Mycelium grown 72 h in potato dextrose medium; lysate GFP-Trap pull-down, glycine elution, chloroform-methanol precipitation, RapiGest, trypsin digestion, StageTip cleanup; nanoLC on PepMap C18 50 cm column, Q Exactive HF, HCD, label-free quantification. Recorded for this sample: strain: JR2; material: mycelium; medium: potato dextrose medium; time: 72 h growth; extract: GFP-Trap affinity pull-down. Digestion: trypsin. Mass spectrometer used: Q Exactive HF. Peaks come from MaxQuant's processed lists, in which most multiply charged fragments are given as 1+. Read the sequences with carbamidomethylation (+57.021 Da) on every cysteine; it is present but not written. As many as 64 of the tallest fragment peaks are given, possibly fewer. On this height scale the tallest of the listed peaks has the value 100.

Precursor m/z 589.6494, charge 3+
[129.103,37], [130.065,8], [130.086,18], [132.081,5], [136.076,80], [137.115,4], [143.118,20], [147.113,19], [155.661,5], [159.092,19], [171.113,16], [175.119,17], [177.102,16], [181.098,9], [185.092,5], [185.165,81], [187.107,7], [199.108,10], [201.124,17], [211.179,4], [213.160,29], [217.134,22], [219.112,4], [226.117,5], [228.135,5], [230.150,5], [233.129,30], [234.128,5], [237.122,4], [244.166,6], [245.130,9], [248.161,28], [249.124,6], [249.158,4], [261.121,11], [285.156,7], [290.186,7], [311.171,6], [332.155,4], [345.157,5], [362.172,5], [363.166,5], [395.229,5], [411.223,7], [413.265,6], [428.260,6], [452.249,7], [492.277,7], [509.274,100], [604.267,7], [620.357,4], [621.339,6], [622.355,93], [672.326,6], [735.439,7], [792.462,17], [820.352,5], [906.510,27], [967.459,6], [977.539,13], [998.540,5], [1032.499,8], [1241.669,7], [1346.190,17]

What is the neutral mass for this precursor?
With 1.00728 as the proton mass, (m/z − 1.00728) × 3 = 1765.926 Da.

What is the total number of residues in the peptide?
Residue count: 17.

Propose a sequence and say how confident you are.
1. LVSEPTYANGLIGGFTK (almost certain)

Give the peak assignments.
m/z 129.103: y1-H2O
m/z 130.086: y1-NH3
m/z 136.076: Imm-Y
m/z 143.118: GL-CO internal
m/z 147.113: y1
m/z 171.113: GL internal
m/z 181.098: PT-H2O internal
m/z 185.165: a2
m/z 187.107: VS internal
m/z 199.108: PT internal
m/z 213.160: b2
m/z 228.135: IGG internal
m/z 230.150: y2-H2O
m/z 248.161: y2
m/z 249.124: FT internal
m/z 285.156: NGL internal
m/z 362.172: PTY internal
m/z 363.166: GGFT internal
m/z 395.229: y3
m/z 411.223: b4-H2O
m/z 452.249: y4
m/z 509.274: y5
m/z 622.355: y6
m/z 735.439: y7
m/z 792.462: y8
m/z 906.510: y9
m/z 977.539: y10
m/z 1032.499: b10

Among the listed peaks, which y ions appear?
y1, y2, y3, y4, y5, y6, y7, y8, y9 and y10.

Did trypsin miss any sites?
There are none.

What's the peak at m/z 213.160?
The ion observed at m/z 213.160 is b2. It represents the first 2 residues (LV), charge 1+.

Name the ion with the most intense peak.
m/z 509.274 corresponds to y5, i.e. the last 5 residues (GGFTK), charge 1+.